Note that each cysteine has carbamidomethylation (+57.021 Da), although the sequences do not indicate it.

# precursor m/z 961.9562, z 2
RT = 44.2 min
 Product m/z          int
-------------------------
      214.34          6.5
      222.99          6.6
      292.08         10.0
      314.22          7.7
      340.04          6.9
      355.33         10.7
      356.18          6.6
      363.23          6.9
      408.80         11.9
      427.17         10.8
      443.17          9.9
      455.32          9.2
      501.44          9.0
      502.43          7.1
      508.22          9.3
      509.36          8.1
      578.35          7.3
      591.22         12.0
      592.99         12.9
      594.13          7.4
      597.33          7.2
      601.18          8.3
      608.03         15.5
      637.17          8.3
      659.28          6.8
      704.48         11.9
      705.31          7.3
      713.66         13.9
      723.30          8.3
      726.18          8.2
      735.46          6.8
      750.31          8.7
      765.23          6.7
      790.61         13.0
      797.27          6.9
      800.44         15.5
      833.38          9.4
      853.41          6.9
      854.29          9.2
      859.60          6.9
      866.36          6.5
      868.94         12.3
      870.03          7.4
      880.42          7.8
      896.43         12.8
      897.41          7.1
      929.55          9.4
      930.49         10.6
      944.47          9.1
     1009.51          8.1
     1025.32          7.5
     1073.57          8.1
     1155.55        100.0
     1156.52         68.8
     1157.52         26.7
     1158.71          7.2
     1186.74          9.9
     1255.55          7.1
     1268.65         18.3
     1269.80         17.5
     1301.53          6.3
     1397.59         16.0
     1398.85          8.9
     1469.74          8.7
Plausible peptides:
#1 SM[+15.9949]GYAELPEESPDAAVLK (0.99)
Modified residues: oxidation on M2
Chemical formula: C83H131N19O31S
Calculated monoisotopic mass: 1921.8979 Da
Mass error: -0.0 ppm
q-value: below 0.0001
Labelled peaks:
- 1155.55: y11
- 1156.52: y11 M+1
- 1268.65: y12
- 1269.80: y12 M+1
- 1397.59: y13
- 800.44: y8
- 427.17: a4
- 292.08: b3
- 929.55: y9
- 508.22: b5-H2O
- 455.32: b4
- 501.44: y5
- 750.31: b7-H2O
- 637.17: b6-H2O
- 578.35: y11^2

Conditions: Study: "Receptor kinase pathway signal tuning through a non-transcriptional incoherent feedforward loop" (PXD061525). Origin (species): Arabidopsis thaliana. Recorded for this sample: treatment: CLE45 peptide; material: roots; dose: 20 nM; time: 3 h treatment; extract: anti-GFP immunoprecipitate, gel lane 15-250 kDa. Proteolysis: trypsin. Instrument | Orbitrap Fusion. MS2 resolution: low (0.5 m/z tolerance).